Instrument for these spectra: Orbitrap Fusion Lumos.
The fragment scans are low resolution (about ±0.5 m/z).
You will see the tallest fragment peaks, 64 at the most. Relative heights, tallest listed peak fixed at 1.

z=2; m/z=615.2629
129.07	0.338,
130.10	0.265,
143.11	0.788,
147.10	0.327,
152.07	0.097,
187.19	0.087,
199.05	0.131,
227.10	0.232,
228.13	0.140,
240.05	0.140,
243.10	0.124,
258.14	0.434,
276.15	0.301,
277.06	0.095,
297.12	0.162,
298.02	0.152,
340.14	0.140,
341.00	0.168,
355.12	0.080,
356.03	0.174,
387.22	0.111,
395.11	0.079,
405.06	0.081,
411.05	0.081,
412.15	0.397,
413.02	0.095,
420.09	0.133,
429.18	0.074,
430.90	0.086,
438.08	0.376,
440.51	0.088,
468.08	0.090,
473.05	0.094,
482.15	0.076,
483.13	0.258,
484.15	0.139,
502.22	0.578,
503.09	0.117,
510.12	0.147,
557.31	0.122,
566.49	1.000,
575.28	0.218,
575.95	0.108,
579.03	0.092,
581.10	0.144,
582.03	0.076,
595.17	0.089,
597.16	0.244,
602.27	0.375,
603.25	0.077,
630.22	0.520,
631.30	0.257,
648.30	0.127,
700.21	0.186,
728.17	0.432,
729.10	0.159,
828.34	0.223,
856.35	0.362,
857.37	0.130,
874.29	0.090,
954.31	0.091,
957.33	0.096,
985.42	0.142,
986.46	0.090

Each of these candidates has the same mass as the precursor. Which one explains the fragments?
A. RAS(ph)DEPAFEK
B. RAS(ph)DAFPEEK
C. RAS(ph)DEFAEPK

B, RAS(ph)DAFPEEK.

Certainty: very strong
Peak identities:
a(1) 129.07
y(1) 147.10
y(2) 276.15
b(3)-H3PO4 297.12
y(3)-H2O 387.22
b(3) 395.11
y(3) 405.06
b(4)-H3PO4 412.15
b(4)-H3PO4 isotope 413.02
b(8)-H3PO4^2 429.18
a(4) 482.15
b(5)-H3PO4 483.13
y(4) 502.22
y(4) isotope 503.09
b(4) 510.12
precursor-H3PO4^2 566.49
b(5) 581.10
b(6)-H3PO4 630.22
b(6)-H3PO4 isotope 631.30
b(6) 728.17
b(6) isotope 729.10
b(8)-H3PO4 856.35
b(8)-H3PO4 isotope 857.37
b(8) 954.31
b(9)-H3PO4 985.42
b(9)-H3PO4 isotope 986.46